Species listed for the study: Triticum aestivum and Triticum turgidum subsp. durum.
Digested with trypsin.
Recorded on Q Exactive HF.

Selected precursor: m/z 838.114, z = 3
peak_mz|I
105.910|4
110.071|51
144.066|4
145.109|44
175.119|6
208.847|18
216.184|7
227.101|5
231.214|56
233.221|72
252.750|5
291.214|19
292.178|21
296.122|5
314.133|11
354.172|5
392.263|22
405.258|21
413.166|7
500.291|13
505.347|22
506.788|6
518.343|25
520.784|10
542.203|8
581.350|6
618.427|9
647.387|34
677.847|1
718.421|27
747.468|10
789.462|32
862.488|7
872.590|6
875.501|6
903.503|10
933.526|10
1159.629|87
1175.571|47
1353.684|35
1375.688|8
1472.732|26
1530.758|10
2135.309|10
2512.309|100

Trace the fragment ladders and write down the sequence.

The precursor m/z of 838.114 at charge 3+ translates to a neutral mass of 2511.320 Da.

Take water plus a proton (19.018) as the start and read the y series from the C-terminus:
y1 291.214: +272.196 = K(+144.10)
y2 392.263: +101.049 = T
y3 505.347: +113.084 = L/I
y4 618.427: +113.080 = L/I
y5 747.468: +129.041 = E
y6 862.488: +115.020 = D
y7 933.526: +71.038 = A
y9 1159.629: +226.103 = a gap, perhaps E + P
y11 1375.688: +216.059 = a gap, perhaps D + T, or E + S
y12 1472.732: +97.044 = P
Remainder from the last y ion to MH+: 1039.60 = a gap, not read here

b series read N-terminus first; origin at a proton (1.007):
b1 292.178: +291.171 = F with the terminal +144.10
b2 405.258: +113.080 = L/I
b3 518.343: +113.085 = L/I
b4 647.387: +129.044 = E
b5 718.421: +71.034 = A
b6 789.462: +71.041 = A
b7 903.503: +114.041 = N
b 1353.684: +450.181 = a gap, not read here

Between the cleavages of b 903.503 and y 1472.732, by the precursor mass: 137.10 = H

These steps get as far as (+144.10)-FLLEAANHP[gap 216.059][gap 226.103]ADELLTK(+144.10), leaving the gaps open. I and L are not distinguished.

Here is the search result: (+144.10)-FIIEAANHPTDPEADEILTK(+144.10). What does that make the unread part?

216.059 Da is TD, whose residues add up to 216.075.
226.103 Da is PE, whose residues add up to 226.095.
The whole peptide comes to 2511.310 Da, against 2511.320 measured.

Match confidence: high
Peak annotations:
* 2512.309 = precursor
* 1159.629 = y9
* 110.071 = immonium H
* 145.109 = whole tag
* 1353.684 = b11
* 647.387 = b4
* 789.462 = b6
* 718.421 = b5
* 1472.732 = y12
* 518.343 = b3
* 392.263 = y2
* 505.347 = y3
* 405.258 = b2
* 292.178 = b1
* 291.214 = y1
* 314.133 = internal PTD
* 903.503 = b7
* 520.784 = b8(2+)
* 933.526 = y7
* 747.468 = y5
* 618.427 = y4
* 1375.688 = y11
* 542.203 = internal PEADE
* 413.166 = internal DPEA
* 862.488 = y6
* 875.501 = a7
* 296.122 = internal PTD-18
* 227.101 = internal PE